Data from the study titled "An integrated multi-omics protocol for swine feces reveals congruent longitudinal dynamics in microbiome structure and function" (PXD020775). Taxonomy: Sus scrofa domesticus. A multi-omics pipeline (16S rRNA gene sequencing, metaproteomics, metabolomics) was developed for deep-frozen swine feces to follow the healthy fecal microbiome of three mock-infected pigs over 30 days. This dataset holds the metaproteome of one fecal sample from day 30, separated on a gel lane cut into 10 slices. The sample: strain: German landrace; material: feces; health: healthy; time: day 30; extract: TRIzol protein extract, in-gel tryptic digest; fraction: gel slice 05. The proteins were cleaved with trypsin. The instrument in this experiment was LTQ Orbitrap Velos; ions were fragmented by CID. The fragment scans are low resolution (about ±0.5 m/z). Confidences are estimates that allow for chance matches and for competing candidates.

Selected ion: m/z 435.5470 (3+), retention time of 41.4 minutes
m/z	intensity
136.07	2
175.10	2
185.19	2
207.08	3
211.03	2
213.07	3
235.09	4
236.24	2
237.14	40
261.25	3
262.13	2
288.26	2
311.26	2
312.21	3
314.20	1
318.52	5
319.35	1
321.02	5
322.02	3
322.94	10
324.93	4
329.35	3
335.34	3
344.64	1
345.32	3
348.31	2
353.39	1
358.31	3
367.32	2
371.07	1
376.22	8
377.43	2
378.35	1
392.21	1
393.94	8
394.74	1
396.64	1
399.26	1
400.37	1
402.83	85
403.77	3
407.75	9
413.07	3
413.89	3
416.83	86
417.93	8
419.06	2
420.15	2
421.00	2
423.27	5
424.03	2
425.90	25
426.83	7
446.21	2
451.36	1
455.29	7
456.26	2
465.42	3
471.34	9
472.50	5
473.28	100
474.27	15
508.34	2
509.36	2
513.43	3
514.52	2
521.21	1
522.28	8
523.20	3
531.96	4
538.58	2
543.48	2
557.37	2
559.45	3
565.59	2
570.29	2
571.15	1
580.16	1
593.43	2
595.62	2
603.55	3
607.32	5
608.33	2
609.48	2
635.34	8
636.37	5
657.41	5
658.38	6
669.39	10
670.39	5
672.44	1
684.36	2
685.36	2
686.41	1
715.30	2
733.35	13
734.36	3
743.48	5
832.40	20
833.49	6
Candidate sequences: {"VGHLDFYPN(+0.98)GGK": 0.85}
Modified residues: deamidation on N9; Formula: C60H85N15O18; Calculated monoisotopic mass: 1303.6197 Da; Mass error: -0.4 ppm; Matched intensity: 60%; Cleavages seen: 6 of 11; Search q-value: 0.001
Fragment annotation:
mz,ion
261.25,y3
376.22,y4
473.28,y5
237.14,y5++
402.83,y11+++
522.28,b5
669.39,b6
335.34,b6++
832.40,b7
416.83,b7++
455.29,y5-H2O
407.75,b7-H2O++
456.26,y5-H2O 13C
474.27,y5 13C
523.20,b5 13C
670.39,b6 13C
833.49,b7 13C